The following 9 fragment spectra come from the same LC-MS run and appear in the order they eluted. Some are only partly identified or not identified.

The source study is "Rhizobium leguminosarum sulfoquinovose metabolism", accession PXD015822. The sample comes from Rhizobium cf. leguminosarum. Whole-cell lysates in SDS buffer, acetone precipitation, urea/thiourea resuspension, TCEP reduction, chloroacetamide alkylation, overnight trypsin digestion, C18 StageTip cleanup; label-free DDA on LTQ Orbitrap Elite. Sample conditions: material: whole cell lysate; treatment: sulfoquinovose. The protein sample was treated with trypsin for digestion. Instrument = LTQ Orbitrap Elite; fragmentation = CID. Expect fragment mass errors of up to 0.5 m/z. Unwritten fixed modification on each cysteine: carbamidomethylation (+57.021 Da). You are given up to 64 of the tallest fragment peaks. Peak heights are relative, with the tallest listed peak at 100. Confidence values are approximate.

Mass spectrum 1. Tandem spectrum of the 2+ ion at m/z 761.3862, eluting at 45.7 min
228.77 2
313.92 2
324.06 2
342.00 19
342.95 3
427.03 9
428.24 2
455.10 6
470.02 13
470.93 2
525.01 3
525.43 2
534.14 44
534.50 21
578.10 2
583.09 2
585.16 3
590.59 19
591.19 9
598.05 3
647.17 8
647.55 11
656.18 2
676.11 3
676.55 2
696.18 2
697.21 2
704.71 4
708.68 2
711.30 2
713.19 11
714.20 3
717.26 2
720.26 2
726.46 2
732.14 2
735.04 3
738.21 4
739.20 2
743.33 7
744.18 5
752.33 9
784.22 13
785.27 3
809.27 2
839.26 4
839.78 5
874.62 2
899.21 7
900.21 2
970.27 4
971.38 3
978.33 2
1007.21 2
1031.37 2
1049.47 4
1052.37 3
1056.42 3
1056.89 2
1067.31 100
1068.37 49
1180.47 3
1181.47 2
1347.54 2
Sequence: LDILPADAGADGTHR (almost certain, 99%)
PTMs: none
Order taken from the database: G12-H14
Assignments:
1067.31 y11
1068.37 y11 isotope
534.50 y11++
342.00 b3
590.59 y12++
470.02 y4
784.22 y8
713.19 y7
647.55 y13++
427.03 a4
752.33 precursor-H2O++
899.21 y9
455.10 b4
738.21 b7
704.71 y14++
970.27 y10
1052.37 b11
585.16 y5
714.20 y7 isotope
785.27 y8 isotope
1180.47 y12
470.93 y4 isotope
656.18 y6
720.26 b7-H2O
900.21 y9 isotope
809.27 b8
739.20 b7 isotope
1347.54 b14
324.06 b3-H2O
1181.47 y12 isotope

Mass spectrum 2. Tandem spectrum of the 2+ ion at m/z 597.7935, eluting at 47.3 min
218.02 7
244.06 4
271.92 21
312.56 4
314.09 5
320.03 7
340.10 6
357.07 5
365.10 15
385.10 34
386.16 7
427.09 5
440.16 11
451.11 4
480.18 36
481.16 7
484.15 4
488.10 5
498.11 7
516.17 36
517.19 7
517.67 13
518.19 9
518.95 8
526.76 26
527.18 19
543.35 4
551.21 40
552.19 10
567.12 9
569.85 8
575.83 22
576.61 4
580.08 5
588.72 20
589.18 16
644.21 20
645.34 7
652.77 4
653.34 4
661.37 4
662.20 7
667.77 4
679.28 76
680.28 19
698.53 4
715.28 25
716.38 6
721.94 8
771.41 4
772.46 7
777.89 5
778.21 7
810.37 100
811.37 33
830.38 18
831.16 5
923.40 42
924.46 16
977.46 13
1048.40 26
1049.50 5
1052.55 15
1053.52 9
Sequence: AAELMQADFAK (almost certain, 99%)
PTMs: none
Order taken from the database: none
Assignments:
810.37 y7
679.28 y6
923.40 y8
551.21 y5
516.17 b5
480.18 y4
385.10 b4
811.37 y7 isotope
526.76 y9++
1048.40 b10
715.28 b7
271.92 b3
588.72 precursor-H2O++
644.21 b6
680.28 y6 isotope
830.38 b8
924.46 y8 isotope
1052.55 y9
365.10 y3
977.46 b9
517.67 y9-H2O++
552.19 y5 isotope
1053.52 y9 isotope
481.16 y4 isotope
386.16 b4 isotope
218.02 y2
517.19 b5 isotope
662.20 y6-NH3
645.34 b6 isotope
498.11 b5-H2O
340.10 y6++
716.38 b7 isotope
357.07 a4
1049.50 b10 isotope
244.06 a3
661.37 y6-H2O

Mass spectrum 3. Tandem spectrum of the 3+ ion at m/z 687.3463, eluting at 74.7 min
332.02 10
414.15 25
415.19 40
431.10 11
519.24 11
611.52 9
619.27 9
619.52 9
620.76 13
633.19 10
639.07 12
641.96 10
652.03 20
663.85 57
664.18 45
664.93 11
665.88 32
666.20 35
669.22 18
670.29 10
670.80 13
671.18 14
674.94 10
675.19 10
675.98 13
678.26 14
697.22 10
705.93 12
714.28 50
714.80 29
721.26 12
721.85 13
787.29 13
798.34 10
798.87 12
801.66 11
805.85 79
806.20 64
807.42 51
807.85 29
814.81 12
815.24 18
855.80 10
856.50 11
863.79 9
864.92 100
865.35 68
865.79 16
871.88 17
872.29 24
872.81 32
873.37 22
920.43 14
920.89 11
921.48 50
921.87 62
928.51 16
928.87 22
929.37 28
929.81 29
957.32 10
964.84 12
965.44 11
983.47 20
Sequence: M(+15.99)ALDWTPNTNHIGIYVAK (almost certain, 98%)
PTMs: oxidation on M1
Order taken from the database: M1-A2, D4-W5, P7-Y15, V16-K18
Assignments:
864.92 y15++
663.85 y12++
714.28 y13++
921.48 y16++
872.81 b15++
332.02 b3
957.32 y17++ or b17++
633.19 b5

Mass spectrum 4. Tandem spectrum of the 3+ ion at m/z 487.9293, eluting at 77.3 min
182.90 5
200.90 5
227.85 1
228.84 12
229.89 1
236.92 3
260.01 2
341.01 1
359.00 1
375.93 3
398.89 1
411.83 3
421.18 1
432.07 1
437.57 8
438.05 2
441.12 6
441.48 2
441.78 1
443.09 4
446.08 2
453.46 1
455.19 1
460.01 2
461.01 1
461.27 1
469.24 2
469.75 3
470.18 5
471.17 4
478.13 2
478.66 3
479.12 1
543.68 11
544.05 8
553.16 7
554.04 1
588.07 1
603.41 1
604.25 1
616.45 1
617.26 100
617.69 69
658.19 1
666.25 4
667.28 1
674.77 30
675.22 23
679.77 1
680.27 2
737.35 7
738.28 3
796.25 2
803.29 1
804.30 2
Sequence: IDFLVHAIGFSDK (about even, 50%) / LDFIVHAIGFSDK (about even, 50%)
Assignments (best match):
617.26 y11++
674.77 y12++
228.84 b2
543.68 y10++
437.57 y8++
553.16 y5
737.35 y7
666.25 y6
738.28 y7 isotope
554.04 y5 isotope
667.28 y6 isotope

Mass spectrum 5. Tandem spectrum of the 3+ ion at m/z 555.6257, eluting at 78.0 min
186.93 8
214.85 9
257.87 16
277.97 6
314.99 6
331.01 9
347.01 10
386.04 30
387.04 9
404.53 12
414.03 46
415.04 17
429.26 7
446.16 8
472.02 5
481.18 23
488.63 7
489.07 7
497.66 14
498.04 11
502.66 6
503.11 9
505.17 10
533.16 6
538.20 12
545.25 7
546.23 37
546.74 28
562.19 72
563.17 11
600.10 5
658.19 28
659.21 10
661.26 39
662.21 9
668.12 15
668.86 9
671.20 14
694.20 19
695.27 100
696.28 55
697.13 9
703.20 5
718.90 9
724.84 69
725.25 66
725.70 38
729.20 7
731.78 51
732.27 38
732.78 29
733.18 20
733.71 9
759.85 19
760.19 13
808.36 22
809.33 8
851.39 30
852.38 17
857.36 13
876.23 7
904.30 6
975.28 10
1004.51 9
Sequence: AKPTMAAWFVGQVMK (almost certain, 99%)
PTMs: none
Order taken from the database: A1-A6, Q12-V13
Assignments:
562.19 y5
661.26 y6
808.36 y7
694.20 b13++
759.85 b14++
497.66 y8++
671.20 b7
857.36 b8
404.53 y7++
563.17 y5 isotope
505.17 y4
662.21 y6 isotope
503.11 b9++
1004.51 b9
809.33 y7 isotope
429.26 b8++
545.25 y5-NH3
488.63 y8-H2O++
277.97 y2
533.16 y9++
600.10 b6

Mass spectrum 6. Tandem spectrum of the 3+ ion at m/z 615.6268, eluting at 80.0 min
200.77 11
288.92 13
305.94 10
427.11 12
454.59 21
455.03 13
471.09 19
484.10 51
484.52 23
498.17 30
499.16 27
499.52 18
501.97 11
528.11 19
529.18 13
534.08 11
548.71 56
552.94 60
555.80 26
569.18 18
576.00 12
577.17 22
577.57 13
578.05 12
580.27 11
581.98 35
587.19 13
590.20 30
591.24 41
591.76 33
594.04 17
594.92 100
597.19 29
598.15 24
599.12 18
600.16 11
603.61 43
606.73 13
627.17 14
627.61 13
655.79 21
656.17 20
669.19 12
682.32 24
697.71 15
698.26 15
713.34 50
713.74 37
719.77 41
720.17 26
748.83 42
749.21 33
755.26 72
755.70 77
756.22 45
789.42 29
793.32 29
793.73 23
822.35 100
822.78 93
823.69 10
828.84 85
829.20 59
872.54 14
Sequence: TSAM(+15.99)DQDIDAVLAHVDK (highly likely, 90%)
PTMs: oxidation on M4
Order taken from the database: D5-I8, A10-V11, H14-K17
Assignments:
828.84 y15++
552.94 y15+++
484.10 y9++
719.77 y13++
581.98 y16+++ or b11++
498.17 y4
793.32 y14++
682.32 y6
569.18 y5
872.54 y16++
427.11 y8++

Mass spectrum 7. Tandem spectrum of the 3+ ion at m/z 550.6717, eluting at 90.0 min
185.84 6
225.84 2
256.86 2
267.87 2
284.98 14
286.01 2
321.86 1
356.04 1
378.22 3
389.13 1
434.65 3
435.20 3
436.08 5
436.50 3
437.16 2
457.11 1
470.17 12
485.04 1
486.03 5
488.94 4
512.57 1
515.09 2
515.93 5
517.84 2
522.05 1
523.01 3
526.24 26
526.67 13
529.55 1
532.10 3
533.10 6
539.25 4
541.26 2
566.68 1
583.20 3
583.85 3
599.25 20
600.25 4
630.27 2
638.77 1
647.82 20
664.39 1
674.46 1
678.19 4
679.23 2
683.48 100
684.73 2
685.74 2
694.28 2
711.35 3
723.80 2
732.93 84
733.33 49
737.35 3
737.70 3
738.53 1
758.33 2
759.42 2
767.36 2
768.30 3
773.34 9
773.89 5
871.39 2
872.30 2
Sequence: NAVAELLALRPTIIR (almost certain, 99%)
PTMs: none
Order taken from the database: P11-R15
Assignments:
683.48 y12++
732.93 y13++
526.24 b10++
599.25 y5
647.82 y11++
284.98 b3
470.17 y8++
185.84 b2
600.25 y5 isotope
583.20 y10++
434.65 y7++
768.30 y14++
378.22 y6++
737.35 y6-H2O
711.35 b7

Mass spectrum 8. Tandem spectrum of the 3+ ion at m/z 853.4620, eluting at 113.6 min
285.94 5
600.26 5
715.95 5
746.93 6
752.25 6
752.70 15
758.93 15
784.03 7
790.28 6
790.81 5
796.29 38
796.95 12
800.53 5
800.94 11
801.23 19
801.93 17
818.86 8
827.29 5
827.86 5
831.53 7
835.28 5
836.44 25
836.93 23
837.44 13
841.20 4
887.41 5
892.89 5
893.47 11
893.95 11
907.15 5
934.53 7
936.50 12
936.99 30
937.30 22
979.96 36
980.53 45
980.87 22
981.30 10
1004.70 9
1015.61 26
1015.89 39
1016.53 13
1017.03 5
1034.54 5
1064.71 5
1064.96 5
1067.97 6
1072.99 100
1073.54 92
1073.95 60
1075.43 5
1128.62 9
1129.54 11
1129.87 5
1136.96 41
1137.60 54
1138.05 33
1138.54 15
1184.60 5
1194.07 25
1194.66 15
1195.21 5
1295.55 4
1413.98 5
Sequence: TALQDASSIAGLLVTTEAMIAEKPK (highly likely, 90%)
PTMs: none
Order taken from the database: T1-A2, I9-A10, G11-L12, L13-K25
Assignments:
1072.99 y21++
1137.60 y22++
980.53 y19++
1015.89 y20++
796.29 y23+++
936.99 y18++
836.44 b17++ or y16++
1194.07 y23++
801.23 y15++
893.47 y17++
1128.62 b12
600.26 b6

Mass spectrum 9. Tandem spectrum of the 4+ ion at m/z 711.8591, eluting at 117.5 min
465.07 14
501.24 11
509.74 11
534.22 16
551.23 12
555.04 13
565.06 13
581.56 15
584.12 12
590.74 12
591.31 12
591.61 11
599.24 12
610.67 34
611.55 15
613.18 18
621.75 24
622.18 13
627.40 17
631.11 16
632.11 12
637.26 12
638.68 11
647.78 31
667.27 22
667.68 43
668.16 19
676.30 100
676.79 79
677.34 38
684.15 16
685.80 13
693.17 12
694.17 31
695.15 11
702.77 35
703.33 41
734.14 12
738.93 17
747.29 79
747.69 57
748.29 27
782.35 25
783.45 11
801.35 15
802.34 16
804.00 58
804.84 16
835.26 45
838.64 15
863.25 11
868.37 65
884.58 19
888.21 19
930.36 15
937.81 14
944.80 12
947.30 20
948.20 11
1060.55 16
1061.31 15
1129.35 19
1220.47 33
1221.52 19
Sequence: EIVEEHLDLCLAAGINHEGINAEVAK (almost certain, 99%)
PTMs: only the fixed ones
Order taken from the database: E1-I2, E4-C10, L11-G14, I15-H17, G19-K26
Assignments:
676.30 y13++ or b11++
747.29 b13++ or y15++
868.37 y24+++
804.00 y16++
835.26 y23+++
1220.47 b10-H2O
647.78 y12++
1221.52 b10-H2O isotope
1060.55 b9-H2O
930.36 y9
801.35 y8